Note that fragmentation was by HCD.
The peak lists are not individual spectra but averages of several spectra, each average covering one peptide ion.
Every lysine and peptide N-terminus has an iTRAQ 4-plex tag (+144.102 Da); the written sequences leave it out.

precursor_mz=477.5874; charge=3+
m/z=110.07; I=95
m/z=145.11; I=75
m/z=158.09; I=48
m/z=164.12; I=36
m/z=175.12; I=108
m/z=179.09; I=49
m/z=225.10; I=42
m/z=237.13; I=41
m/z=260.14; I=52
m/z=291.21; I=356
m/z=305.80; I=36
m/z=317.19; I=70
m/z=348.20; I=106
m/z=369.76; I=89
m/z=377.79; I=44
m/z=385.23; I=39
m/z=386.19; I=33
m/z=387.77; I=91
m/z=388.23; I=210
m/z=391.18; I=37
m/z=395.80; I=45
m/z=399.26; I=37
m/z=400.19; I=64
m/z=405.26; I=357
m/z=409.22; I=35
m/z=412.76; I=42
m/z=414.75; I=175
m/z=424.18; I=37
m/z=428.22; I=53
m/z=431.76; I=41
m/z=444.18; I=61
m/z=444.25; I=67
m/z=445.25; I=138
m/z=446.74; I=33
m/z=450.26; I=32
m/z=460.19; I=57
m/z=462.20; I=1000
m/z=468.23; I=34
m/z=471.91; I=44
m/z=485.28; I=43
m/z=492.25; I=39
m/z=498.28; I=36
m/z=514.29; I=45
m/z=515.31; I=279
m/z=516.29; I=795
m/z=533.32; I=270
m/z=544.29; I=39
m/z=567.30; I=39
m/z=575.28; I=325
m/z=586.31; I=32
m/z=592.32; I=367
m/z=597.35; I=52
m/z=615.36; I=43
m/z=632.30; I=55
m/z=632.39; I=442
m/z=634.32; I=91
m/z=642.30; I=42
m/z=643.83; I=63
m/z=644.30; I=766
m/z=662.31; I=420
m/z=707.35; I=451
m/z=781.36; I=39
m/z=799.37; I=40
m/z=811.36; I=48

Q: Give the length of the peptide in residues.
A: It contains 10 residues.

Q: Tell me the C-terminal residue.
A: K, lysine.

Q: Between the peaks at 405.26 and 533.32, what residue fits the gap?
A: For a gap of 128.06, the match is glutamine (Q), with residue mass 128.06.

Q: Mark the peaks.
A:
291.21  y1 +K
405.26  y2 +N
533.32  y3 +Q
632.39  y4 +V
385.23  y5^2 +H
485.28  y7^2 +LS
586.31  y9^2 +SD
260.14  b1 +D
462.20  b3 +SD
575.28  b4 +L
662.31  b5 +S
799.37  b6 +H
400.19  b6^2
388.23  y2-NH3
515.31  y3-H2O
516.29  y3-NH3
615.36  y4-NH3
444.18  b3-H2O
644.30  b5-H2O
781.36  b6-H2O
391.18  b6-H2O^2
634.32  a5
471.91  parent-NH3^3
225.10  internal SH
237.13  internal HV
110.07  immonium H
145.11  whole tag

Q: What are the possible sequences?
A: DSDLSHVQNK (confidence 0.99)

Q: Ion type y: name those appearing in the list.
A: y1, y2, y3, y4, y5, y7 and y9.